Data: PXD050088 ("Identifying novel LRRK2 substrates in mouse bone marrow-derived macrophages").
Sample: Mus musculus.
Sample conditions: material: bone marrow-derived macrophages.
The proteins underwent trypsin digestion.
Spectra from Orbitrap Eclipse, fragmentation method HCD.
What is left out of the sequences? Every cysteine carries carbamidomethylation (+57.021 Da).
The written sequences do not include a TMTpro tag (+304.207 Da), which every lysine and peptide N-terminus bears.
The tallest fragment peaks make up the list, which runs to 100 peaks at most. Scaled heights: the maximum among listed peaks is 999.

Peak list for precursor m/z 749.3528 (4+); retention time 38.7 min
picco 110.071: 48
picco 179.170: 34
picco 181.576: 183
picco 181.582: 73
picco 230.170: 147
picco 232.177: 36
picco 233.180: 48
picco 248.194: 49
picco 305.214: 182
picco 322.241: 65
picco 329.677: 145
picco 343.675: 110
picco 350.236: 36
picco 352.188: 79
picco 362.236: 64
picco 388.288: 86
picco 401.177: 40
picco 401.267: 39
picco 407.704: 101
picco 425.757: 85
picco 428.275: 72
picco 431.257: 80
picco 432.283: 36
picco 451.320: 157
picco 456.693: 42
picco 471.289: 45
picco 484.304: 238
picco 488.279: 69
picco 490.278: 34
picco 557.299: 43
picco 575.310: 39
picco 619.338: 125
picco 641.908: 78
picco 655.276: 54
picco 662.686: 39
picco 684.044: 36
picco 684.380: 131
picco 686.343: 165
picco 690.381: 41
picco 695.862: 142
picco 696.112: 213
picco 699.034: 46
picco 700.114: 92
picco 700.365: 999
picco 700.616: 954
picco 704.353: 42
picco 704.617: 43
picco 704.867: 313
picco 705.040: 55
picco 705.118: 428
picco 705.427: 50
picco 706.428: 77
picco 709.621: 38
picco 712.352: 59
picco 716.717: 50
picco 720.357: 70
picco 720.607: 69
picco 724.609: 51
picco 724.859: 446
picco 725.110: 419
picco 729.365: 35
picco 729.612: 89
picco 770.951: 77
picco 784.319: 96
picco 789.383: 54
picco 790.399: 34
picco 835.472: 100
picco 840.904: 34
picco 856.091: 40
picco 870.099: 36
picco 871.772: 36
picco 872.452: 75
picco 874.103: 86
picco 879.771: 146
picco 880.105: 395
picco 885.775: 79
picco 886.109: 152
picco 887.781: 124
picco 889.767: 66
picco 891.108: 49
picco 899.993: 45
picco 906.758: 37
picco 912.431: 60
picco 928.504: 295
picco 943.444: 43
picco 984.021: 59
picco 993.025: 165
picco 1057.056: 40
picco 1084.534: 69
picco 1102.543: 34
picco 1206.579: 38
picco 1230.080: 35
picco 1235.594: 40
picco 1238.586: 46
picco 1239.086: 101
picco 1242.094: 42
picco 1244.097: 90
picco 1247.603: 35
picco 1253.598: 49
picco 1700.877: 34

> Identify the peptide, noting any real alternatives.
GS(ph)GS(ph)EQEGEEEEGGERKK
Est. probability: 0.99

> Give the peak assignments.
305.214 = tag ion, 362.236 = b1, 428.275 = y6³⁺, 431.257 = b2-H3PO4, 451.320 = y1, 471.289 = y7³⁺, 488.279 = b3-H3PO4, 619.338 = y11³⁺, 641.908 = y6²⁺, 655.276 = b4-H3PO4, 705.040 = y13³⁺, 706.428 = y7²⁺, 724.859 = parent-H3PO4⁴⁺, 725.110 = parent-H3PO4⁴⁺ iso1, 770.951 = y8²⁺, 784.319 = b5-H3PO4, 835.472 = y9²⁺, 899.993 = y10²⁺, 928.504 = y11²⁺, 984.021 = y12-H2O²⁺, 993.025 = y12²⁺, 1057.056 = y13²⁺